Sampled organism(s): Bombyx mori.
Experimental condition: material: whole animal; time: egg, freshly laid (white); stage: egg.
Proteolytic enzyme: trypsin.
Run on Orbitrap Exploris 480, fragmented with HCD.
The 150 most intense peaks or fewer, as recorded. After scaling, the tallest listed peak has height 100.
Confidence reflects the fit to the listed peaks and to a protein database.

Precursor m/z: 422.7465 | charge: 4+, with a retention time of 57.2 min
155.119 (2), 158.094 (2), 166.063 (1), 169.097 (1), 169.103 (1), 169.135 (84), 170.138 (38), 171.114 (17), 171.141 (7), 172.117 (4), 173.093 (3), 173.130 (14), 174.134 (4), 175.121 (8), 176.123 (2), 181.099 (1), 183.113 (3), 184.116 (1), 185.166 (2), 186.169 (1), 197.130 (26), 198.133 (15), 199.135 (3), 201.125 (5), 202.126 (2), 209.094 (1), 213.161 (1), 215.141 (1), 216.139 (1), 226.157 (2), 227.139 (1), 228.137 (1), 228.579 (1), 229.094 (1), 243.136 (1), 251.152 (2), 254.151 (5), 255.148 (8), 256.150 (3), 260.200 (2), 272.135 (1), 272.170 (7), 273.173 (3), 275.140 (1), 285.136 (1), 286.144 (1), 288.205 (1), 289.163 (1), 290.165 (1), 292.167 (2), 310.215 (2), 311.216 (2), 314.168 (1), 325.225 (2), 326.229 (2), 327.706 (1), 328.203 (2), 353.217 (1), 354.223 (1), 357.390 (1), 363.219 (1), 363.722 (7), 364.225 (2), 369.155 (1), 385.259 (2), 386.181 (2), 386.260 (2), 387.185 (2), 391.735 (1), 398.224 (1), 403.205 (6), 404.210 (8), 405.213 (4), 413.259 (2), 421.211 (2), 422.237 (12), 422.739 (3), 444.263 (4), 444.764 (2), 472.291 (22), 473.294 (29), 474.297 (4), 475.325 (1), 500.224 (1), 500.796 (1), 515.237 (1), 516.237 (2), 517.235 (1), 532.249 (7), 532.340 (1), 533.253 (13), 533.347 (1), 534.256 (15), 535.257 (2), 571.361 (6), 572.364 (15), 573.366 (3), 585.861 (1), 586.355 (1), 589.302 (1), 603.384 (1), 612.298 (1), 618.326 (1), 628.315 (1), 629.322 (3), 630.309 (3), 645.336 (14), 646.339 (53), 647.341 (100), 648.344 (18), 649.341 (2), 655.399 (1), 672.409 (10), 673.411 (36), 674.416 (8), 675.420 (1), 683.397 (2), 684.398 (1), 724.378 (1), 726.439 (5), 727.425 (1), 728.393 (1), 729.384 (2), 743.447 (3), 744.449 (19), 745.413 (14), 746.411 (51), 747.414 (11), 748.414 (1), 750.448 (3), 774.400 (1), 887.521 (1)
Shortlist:
* YKEPAVIHFQSKLK | strong
Modifications: none; Elemental formula: C80H126N20O20; Monoisotopic mass: 1686.9457 Da; Mass error: +6.6 ppm; Explained intensity: 3%; Bonds covered: 9 of 13; Order not fixed by the main ion series: Y1-K2, E3-P4, S11-K12, L13-K14
Ions assigned: y2 260.200, b2-NH3 275.140, b5-H2O++ 286.144, b2 292.167, b3-H2O 403.205, y7++ 444.263, y7++ isotope 444.764, y4 475.325, y8++ 500.796, y10++ 585.861, y5-NH3 586.355, b5 589.302, y5 603.384, y6 750.448, y7 887.521
Likely interfering peptide: VATVSLPR (2+, m/z 421.76): b2 171.114, y1 175.121, y3 385.259, y4 472.291, y5 571.361, y6 672.409, y7 743.447